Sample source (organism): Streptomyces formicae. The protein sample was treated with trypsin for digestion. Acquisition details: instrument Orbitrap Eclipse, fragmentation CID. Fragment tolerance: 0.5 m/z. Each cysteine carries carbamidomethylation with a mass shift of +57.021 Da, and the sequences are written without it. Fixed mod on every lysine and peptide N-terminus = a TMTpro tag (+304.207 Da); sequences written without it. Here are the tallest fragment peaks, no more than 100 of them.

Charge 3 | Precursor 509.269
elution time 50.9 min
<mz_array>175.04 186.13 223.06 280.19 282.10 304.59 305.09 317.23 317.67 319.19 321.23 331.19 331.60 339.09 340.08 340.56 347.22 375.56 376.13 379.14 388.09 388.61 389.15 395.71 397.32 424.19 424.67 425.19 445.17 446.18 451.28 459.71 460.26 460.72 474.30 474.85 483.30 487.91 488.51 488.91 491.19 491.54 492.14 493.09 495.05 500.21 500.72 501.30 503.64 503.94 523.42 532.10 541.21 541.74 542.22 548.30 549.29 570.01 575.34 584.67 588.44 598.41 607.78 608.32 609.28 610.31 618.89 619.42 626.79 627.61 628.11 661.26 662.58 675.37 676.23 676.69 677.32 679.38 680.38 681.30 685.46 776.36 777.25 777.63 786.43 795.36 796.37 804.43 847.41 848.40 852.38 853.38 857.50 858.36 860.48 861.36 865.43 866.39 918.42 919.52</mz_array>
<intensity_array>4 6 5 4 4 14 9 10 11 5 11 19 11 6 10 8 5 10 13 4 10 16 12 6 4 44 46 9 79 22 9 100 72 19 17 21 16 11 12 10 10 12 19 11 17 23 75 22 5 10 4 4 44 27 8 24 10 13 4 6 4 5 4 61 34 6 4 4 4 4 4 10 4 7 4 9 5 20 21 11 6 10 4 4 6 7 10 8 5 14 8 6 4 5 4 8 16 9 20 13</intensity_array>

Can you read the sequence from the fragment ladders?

Precursor at m/z 509.269 and 3+, hence neutral mass 1524.785 Da.

We read the y series from the C-terminus, starting from water plus a proton (19.018):
y1 175.04: +156.02 = R
y3 388.09: +213.05 = maybe G + R, or N + V; order not shown
y4 445.17: +57.08 = G
y5 608.32: +163.15 = Y
y6 679.38: +71.06 = A
y? 865.43: +186.05 = maybe W, or A + D, or E + G, or S + V; order not shown
Last y -> MH+ (whole peptide): 660.36 = an unassigned stretch

From the N-terminus, the b series, with one proton (1.007) as its origin:
b2 548.30: +547.29 = maybe D + Q, or E + N, or G + W, or R + S, after taking off the terminal +304.21; order not shown
b4 776.36: +228.06 = maybe D + L/I, or E + V, or M + P, or N + N; order not shown
b5 847.41: +71.05 = A
b6 918.42: +71.01 = A

From b 548.30, y 865.43 and the neutral mass: 113.07 = L/I
From b 776.36, y 865.43 and the neutral mass: 114.99 = D

Result: {547.29}LDAAYG{213.05}R, incomplete where a mass is shown. Mass does not tell L from I, so L stands for either.

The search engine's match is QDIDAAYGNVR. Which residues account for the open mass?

- (+304.21)-QD: calculated 547.293, observed 547.29
- NV: calculated 213.111, observed 213.05
Calculated mass 1524.786 Da; observed 1524.785 Da.

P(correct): 99%
Explained peaks: 175.04 -> y1+ | 304.59 -> y5++ | 388.09 -> y3+ | 424.19 -> b5++ | 445.17 -> y4+ | 446.18 -> y4+ 13C | 459.71 -> b6++ | 541.21 -> b7++ | 548.30 -> b2+ | 549.29 -> b2+ 13C | 570.01 -> b8++ | 608.32 -> y5+ | 626.79 -> b9++ | 679.38 -> y6+ | 776.36 -> b4+ | 777.25 -> b4+ 13C | 847.41 -> b5+ | 848.40 -> y8-NH3+ | 865.43 -> y8+ | 866.39 -> y8+ 13C | 918.42 -> b6+ | 919.52 -> b6+ 13C